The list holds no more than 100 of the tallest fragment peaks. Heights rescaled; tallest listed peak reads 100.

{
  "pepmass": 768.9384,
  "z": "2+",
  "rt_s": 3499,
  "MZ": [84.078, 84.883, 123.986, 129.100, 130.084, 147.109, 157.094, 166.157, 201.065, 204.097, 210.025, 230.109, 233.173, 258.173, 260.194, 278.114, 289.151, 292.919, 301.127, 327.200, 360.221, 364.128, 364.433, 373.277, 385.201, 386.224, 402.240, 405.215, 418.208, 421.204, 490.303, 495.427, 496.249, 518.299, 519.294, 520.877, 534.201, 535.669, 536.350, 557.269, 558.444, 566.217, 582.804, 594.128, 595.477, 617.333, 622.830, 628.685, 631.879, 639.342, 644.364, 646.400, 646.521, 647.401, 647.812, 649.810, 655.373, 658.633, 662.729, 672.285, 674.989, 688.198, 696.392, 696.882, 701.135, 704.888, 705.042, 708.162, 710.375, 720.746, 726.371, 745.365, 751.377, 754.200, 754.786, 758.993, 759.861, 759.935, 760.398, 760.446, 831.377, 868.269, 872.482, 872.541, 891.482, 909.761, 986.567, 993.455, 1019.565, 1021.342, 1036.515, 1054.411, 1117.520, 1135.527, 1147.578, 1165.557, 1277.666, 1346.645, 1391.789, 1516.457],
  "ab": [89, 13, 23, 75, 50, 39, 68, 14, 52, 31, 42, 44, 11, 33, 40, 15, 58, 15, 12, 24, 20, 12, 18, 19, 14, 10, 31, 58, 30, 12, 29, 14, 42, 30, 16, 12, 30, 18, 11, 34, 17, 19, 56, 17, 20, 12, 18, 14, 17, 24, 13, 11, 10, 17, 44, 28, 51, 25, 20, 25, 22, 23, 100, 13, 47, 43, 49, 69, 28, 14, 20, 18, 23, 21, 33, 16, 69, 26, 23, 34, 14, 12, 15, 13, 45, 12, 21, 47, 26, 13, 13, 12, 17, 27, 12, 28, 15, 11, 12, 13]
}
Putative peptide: KFELKPEEYILK (0.99)
Modified residues: none; Chemical formula: C74H117N15O20; Mass error: +1.5 ppm; Explained intensity: 19%; Cleavages seen: 8 of 11; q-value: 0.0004; Measured neutral mass: 1535.862 Da; Order not fixed by the main ion series: F2-E3, P6-E7, L11-K12
Peak annotations: y2 at 260.194, y3 at 373.277, y4 at 536.350, y7 at 891.482, y8 at 1019.565, y11²⁺ at 704.888, b3 at 405.215, b4 at 518.299, b5 at 646.400, b7 at 872.482, b9²⁺ at 582.804, b10 at 1277.666, b10²⁺ at 639.342, y1-NH3 at 130.084, b9-NH3 at 1147.578, a4 at 490.303, precursor-H2O²⁺ at 759.935

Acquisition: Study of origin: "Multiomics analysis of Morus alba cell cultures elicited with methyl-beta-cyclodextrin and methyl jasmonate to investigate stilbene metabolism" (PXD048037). The sample was obtained from Morus alba. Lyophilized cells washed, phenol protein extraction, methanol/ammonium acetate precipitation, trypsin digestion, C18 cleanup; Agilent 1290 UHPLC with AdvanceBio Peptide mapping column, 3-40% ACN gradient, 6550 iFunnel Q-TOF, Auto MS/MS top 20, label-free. Sample details: material: suspension culture cells; extract: total protein, phenol extraction, tryptic digest; time: 24 h. Proteolytic enzyme: trypsin. MS instrument: 6550 iFunnel Q-TOF LC/MS | fragmentation: CID.